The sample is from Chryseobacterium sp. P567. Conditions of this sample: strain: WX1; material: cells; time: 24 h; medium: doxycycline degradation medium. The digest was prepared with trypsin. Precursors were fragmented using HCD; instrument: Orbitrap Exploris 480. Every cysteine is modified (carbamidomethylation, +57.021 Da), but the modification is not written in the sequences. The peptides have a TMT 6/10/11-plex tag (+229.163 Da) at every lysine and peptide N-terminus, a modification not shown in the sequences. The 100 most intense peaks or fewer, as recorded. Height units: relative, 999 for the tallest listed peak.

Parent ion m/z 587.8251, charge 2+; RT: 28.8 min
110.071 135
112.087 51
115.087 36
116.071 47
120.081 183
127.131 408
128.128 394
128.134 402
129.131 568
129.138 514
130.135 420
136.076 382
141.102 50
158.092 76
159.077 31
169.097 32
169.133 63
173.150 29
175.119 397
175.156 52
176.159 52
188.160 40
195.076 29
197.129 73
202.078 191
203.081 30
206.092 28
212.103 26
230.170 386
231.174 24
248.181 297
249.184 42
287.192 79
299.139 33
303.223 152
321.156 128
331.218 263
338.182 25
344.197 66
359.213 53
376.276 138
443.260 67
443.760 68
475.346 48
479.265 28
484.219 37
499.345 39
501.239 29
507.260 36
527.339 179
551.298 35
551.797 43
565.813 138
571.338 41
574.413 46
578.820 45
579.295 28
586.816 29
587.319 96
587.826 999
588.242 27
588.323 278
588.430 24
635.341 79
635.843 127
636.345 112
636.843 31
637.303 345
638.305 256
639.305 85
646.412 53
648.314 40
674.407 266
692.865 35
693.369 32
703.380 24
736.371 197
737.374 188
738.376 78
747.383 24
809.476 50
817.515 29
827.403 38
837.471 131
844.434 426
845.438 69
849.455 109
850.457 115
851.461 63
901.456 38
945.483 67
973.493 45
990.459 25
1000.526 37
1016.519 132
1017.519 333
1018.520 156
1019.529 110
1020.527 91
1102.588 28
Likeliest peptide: TPVFYYR, very high
Matched intensity: 59%
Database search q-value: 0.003
Protein: histidine kinase (EU348_21115, A0A411DT90)
Precursor neutral mass: 1173.636 Da
Specificity: one end was not made by the enzyme
Annotation: y(1)+ at 175.119, y(2)+ at 338.182, y(4)+ at 648.314, y(5)+ at 747.383, y(6)+ at 844.434, b(1)+ at 331.218, b(3)+ at 527.339, b(4)+ at 674.407, b(5)+ at 837.471, b(6)+ at 1000.526, y(1)-NH3+ at 158.092, y(2)-NH3+ at 321.156, y(3)-NH3+ at 484.219, y(6)-NH3+ at 827.403, a(1)+ at 303.223, a(3)+ at 499.345, a(4)+ at 646.412, a(5)+ at 809.476, precursor-H2O++ at 578.820, precursor++ at 587.826, int. PVF at 344.197, int. PVFY at 507.260, imm(R-NH3) at 112.087, imm(F) at 120.081, imm(Y) at 136.076, tag ion at 230.170, reporter ion at 127.131, reporter ion at 128.128, reporter ion at 128.134, reporter ion at 129.131, reporter ion at 129.138, reporter ion at 130.135, tag ion M+1 at 231.174, precursor++ M+1 at 588.323, y(6)+ M+1 at 845.438